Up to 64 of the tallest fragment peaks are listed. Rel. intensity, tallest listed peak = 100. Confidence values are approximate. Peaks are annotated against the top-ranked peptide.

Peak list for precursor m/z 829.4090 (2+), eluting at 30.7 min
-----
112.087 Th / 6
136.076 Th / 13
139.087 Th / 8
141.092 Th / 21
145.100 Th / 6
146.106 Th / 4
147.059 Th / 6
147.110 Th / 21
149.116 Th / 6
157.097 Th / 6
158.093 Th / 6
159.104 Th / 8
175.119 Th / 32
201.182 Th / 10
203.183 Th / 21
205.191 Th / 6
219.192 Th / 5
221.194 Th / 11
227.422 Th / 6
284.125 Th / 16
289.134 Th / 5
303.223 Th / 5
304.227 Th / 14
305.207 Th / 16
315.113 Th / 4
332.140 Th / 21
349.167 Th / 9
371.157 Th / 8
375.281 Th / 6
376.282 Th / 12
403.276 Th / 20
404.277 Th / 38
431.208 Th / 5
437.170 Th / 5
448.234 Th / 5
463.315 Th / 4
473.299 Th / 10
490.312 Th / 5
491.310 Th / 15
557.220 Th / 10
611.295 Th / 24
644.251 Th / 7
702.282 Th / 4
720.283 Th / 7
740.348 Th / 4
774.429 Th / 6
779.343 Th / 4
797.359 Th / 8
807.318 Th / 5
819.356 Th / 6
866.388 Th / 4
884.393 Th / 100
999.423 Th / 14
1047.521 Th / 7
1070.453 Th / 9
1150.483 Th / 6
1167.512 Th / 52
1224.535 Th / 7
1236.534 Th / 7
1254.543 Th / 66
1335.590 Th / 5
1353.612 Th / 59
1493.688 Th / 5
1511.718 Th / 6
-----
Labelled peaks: 112.09: R-NH3 immonium, 136.08: Y immonium, 158.09: y1-NH3, 175.12: y1, 284.13: internal PAD, 332.14: y2-NH3, 349.17: y2, 371.16: internal SPAD, 376.28: a1, 404.28: b1, 431.21: y3-NH3, 437.17: internal SGEY, 448.23: y3, 463.32: a2, 473.30: b2-H2O, 491.31: b2, 557.22: internal PADSGE, 611.30: y4, 740.35: y5, 774.43: b5, 779.34: y6-H2O, 797.36: y6, 866.39: y7-H2O, 884.39: y7, 999.42: y8, 1047.52: b8, 1070.45: y9, 1150.48: y10-NH3, 1167.51: y10, 1236.53: y11-H2O, 1254.54: y11
Sequence: [iTRAQ8plex]-VSPADSGEYVC[Propionamide]R
Chance of being right: 0.90
Calculated mass: 1656.8084 Da
Precursor mass error: -3.0 ppm
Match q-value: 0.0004
Neutral mass: 1656.803 Da
Order taken from the database: none

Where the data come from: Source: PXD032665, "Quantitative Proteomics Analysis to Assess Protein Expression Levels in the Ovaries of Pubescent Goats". The biological source of the sample is Capra hircus. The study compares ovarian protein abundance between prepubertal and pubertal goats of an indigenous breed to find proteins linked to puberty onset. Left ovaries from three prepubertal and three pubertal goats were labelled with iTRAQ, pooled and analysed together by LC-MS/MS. Recorded for this sample: strain: Anhui white goat; material: ovary; itraq mix: prepubertal and pubertal ovaries. For digestion, trypsin was used. Acquired on Q Exactive HF.